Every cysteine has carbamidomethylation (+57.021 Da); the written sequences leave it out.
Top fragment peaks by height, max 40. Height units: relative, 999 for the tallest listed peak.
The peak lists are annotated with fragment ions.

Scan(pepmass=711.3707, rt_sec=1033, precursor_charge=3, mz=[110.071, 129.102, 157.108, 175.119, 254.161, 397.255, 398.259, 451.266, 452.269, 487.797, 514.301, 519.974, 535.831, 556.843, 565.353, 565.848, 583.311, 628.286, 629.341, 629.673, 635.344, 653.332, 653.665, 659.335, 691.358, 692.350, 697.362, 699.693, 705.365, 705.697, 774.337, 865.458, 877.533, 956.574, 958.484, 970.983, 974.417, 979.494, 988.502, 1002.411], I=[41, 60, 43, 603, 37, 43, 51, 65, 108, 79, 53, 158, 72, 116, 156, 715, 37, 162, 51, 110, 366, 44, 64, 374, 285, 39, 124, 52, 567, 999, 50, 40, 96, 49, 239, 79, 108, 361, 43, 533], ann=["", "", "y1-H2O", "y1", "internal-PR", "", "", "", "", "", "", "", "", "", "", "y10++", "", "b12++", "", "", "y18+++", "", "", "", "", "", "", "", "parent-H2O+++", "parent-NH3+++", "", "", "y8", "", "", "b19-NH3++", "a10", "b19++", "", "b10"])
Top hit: [+42.0106]-ADGSSDAAREPRPAPAPIRR
Conf.: tentative, 60%
Observed mass: 2131.090 Da

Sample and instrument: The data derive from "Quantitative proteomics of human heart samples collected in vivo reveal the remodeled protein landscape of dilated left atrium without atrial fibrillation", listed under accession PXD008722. The sample was sourced from Homo sapiens. Conditions of this sample: material: right atrium biopsy; clinical group: mitral valve regurgitation; fraction: 9. Proteolytic enzyme: trypsin. Instrument: Q Exactive (fragmentation by HCD).